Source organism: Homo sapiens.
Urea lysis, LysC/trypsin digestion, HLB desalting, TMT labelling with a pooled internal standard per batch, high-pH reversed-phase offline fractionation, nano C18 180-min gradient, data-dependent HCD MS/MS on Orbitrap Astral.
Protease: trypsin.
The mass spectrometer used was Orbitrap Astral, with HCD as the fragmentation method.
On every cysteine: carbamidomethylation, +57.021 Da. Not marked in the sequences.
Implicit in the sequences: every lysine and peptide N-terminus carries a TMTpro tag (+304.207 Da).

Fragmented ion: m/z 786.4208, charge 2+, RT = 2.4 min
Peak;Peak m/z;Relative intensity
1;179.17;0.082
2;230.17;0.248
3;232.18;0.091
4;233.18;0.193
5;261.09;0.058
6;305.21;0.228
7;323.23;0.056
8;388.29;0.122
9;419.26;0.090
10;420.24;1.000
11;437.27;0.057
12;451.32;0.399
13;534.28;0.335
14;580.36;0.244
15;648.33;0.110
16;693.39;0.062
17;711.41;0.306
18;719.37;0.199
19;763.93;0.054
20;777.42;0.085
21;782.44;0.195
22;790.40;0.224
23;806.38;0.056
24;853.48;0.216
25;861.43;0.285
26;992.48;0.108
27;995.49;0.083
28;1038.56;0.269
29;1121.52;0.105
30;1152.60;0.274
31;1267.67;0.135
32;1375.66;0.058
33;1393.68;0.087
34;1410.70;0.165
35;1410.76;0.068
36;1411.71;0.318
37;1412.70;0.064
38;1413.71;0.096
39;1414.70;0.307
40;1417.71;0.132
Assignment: N[+0.9840]NGGAAAMEK
Probability correct: 80%
Runners-up: NN[+0.9840]GGAAAMEK, probability 15%
The peaks do not settle the modification site.
From protein: Phosphoserine aminotransferase (PSAT1, Q9Y617) | Taxon: Homo sapiens | Measured neutral mass: 1570.827 Da
Fragment ions, taking the likeliest candidate: {"261.09": "internal ME", "305.21": "tag ion", "420.24": "b1", "451.32": "y1", "534.28": "b2", "580.36": "y2", "648.33": "b4", "693.39": "y3-H2O", "711.41": "y3", "719.37": "b5", "777.42": "precursor-H2O++", "782.44": "y4", "790.40": "b6", "853.48": "y5", "861.43": "b7", "992.48": "b8", "1038.56": "y8", "1121.52": "b9", "1152.60": "y9"}